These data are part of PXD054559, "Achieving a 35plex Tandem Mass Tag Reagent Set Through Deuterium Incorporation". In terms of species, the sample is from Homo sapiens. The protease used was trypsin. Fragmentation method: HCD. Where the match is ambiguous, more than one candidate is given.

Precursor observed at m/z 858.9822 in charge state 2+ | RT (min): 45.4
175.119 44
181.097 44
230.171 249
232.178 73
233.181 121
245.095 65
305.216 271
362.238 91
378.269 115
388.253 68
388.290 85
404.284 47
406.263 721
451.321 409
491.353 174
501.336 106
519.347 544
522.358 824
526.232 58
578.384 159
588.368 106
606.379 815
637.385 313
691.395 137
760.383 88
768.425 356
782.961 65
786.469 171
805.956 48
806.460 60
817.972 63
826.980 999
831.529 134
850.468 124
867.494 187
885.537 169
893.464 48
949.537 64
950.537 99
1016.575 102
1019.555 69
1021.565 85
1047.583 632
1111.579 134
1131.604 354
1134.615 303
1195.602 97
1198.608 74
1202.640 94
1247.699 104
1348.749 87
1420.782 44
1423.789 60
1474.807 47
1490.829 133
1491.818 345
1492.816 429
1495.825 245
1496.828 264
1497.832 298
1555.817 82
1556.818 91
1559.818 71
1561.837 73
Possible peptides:
1) (+304.21)-TISPM(+15.99)VMDAK(+304.21) | 0.99
Modified residues: a TMTpro tag on the N-terminus, oxidation on M5 and a TMTpro tag on K10 | Chemical formula: C62[13C]14H131N13[15N]4O22S2 | Calculated monoisotopic mass: 1715.9447 Da | Mass error: +3.0 ppm | Matched intensity: 69% | Neutral mass: 1715.950 Da | Order not shown by the fragments: P4-M5
Identified fragments:
ion	m/z
internal-PM(+15.99)	245.095
whole tag	305.216
a(1)	378.269
b(1)	406.263
y(1)	451.321
a(2)	491.353
b(2)-H2O	501.336
b(2)	519.347
y(2)	522.358
a(3)	578.384
b(3)-H2O	588.368
b(3)	606.379
y(3)	637.385
y(4)	768.425
b(5)-CH4SO	786.469
p-CH4SO^2	826.980
b(5)	850.468
y(5)	867.494
b(6)-CH4SO	885.537
b(6)	949.537
y(6)-CH4SO	950.537
b(7)-CH4SO	1016.575
y(7)-CH4SO	1047.583
y(7)	1111.579
b(8)-CH4SO	1131.604
y(8)-CH4SO	1134.615
b(8)	1195.602
y(8)	1198.608
b(9)-CH4SO	1202.640
y(9)-CH4SO	1247.699